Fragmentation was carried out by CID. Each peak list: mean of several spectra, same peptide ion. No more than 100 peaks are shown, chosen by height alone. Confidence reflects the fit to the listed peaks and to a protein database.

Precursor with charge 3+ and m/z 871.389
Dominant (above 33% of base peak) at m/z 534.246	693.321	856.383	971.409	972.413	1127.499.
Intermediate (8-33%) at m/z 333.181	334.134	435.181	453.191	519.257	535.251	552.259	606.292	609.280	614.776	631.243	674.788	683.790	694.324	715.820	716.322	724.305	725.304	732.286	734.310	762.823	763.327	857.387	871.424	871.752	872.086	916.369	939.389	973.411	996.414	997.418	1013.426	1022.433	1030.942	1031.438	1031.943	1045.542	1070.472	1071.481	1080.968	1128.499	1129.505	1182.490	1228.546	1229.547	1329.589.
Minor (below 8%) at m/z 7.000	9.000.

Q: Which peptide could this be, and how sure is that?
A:
1. TSYTVGDSQGWTTTGVDYSSWASR - almost certain

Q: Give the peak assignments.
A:
- y3+, 333.181
- y4+, 519.257
- y5+, 606.292
- y6+, 693.321
- y7+, 856.383
- y8+, 971.409
- y9+, 1070.472
- y10+, 1127.499
- y11+, 1228.546
- y11++, 614.776
- y12+, 1329.589
- y13++, 715.820
- y19++, 1030.942
- b4+, 453.191
- b5+, 552.259
- b6+, 609.280
- b7+, 724.305
- b9+, 939.389
- b10+, 996.414
- b11+, 1182.490
- y19-NH3++, 1022.433
- b3-H2O+, 334.134
- b4-H2O+, 435.181
- b5-H2O+, 534.246
- b5-H2O+ isotope, 535.251
- y6+ isotope, 694.324
- y13++ isotope, 716.322
- y7+ isotope, 857.387
- y8+ isotope, 972.413
- y8+ 2nd isotope, 973.411
- b10+ isotope, 997.418
- y19++ isotope, 1031.438
- y19++ 2nd isotope, 1031.943
- y9+ isotope, 1071.481
- y10+ isotope, 1128.499
- y10+ 2nd isotope, 1129.505
- y11+ isotope, 1229.547

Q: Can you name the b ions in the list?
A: b4, b5, b6, b7, b9, b10 and b11.